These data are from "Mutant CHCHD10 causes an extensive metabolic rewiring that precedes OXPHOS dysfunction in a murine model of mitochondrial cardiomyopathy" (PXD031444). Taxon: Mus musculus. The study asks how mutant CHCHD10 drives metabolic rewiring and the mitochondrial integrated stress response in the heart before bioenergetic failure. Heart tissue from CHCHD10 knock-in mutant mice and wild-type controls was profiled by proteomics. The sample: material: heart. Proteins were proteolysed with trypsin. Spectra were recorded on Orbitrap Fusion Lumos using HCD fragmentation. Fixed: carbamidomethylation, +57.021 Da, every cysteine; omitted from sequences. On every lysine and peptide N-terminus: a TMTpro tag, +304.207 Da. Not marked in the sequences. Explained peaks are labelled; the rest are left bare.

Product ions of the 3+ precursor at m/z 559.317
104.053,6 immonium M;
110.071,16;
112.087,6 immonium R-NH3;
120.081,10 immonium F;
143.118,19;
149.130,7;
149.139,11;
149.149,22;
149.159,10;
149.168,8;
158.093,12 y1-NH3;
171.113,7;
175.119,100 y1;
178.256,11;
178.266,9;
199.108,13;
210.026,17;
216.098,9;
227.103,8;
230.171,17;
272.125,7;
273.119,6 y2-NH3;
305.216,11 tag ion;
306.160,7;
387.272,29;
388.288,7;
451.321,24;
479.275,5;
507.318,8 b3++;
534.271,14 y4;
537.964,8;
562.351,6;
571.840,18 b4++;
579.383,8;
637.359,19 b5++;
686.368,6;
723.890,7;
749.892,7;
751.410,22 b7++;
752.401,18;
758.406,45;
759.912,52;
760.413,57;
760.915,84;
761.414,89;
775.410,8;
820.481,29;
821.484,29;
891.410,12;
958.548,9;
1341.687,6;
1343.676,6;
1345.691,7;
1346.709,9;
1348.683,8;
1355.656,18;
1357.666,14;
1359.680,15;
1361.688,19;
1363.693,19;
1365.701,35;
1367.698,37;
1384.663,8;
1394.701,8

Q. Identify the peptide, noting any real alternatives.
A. FEKEMIDR
Probability: 0.99